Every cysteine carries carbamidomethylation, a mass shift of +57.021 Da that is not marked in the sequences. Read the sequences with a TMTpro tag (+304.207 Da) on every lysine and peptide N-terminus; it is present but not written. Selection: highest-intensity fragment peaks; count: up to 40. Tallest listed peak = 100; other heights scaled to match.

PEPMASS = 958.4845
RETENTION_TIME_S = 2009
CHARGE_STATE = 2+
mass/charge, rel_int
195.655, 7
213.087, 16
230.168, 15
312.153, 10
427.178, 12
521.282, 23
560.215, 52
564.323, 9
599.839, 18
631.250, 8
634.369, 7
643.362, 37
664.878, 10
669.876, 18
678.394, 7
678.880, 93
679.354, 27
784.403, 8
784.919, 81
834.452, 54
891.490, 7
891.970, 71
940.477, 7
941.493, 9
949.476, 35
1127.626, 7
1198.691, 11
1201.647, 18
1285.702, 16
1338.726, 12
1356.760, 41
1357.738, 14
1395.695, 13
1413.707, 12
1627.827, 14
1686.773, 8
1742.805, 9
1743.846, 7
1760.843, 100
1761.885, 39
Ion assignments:
560.215 → y5
631.250 → y6
1395.695 → y11
521.282 → b2
1127.626 → b5
1198.691 → b6
599.839 → b6 2+
1285.702 → b7
643.362 → b7 2+
1356.760 → b8
678.880 → b8 2+
784.919 → b10 2+
834.452 → b11 2+
891.970 → b12 2+
634.369 → b7-H2O 2+
1338.726 → b8-H2O
669.876 → b8-H2O 2+
949.476 → prec-H2O 2+
213.087 → internal PD
312.153 → internal PDV
427.178 → internal PDVD
Possible peptides: {"TDKSSASAPDVDD": "99%"}
Molecular formula: C67[13C]14H132N16[15N]4O32; Mass error: -6.4 ppm; Intensity explained: 66%; Bond coverage: 8 of 12; Observed mass: 1914.954 Da

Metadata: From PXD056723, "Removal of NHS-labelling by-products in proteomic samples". Organisms in this study: Homo sapiens and Bos taurus. Experimental condition: strain: Expi293; material: cell line tryptic peptides; treatment: Tris quench. Cleaved with trypsin. Setup: Orbitrap Ascend, HCD.